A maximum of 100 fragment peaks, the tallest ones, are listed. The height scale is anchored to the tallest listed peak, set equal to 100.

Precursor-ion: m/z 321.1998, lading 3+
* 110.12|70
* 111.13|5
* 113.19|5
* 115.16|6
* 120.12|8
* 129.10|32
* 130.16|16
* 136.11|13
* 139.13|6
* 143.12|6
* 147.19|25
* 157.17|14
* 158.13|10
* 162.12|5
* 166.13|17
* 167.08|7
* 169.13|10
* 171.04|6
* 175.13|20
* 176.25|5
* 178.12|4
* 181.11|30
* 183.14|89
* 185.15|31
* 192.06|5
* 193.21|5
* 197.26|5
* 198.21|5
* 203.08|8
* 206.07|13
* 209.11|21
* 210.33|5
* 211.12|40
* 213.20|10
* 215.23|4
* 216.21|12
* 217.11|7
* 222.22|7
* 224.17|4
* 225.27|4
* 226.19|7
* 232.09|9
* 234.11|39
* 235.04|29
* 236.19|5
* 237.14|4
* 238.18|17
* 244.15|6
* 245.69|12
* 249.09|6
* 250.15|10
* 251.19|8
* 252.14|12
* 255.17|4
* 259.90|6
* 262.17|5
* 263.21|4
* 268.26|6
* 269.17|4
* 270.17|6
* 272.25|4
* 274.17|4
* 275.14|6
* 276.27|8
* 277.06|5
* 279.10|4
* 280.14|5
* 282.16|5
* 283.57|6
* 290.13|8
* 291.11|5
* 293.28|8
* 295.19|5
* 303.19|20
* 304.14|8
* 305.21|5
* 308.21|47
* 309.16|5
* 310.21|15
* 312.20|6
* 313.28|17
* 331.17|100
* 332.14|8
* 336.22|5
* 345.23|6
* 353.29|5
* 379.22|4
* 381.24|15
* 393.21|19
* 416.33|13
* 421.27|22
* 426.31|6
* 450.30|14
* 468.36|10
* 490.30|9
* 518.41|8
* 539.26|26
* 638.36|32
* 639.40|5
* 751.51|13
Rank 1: IPLVAHPSK (prob. 0.99)
Mods: none
Chemical formula: C45H76N12O11
Theoretical neutral mass: 960.5757 Da
Explained intensity: 39%
Bond coverage: 7 of 8
Source protein: Uncharacterized protein (SPN3US_0170, G5DER3)
Species: Salmonella phage
Measured neutral mass: 960.578 Da
Stretches of unproven order: I1-P2
What each peak is: 110.12 is imm H | 129.10 is y1-H2O | 147.19 is y1 | 166.13 is y3++ | 183.14 is a2 | 203.08 is b4-H2O++ | 211.12 is b2 | 234.11 is y2 | 270.17 is y5++ | 331.17 is y3 | 468.36 is y4 | 539.26 is y5 | 638.36 is y6 | 639.40 is y6 M+1 | 751.51 is y7

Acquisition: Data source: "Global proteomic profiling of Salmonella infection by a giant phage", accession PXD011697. Species of origin: Salmonella phage SPN3US. Sample details: material: cells; medium: M9CA medium with glucose. Peptides were generated by digestion with trypsin. MS used: Orbitrap Fusion Lumos. Fragment m/z values are accurate only to about 0.5.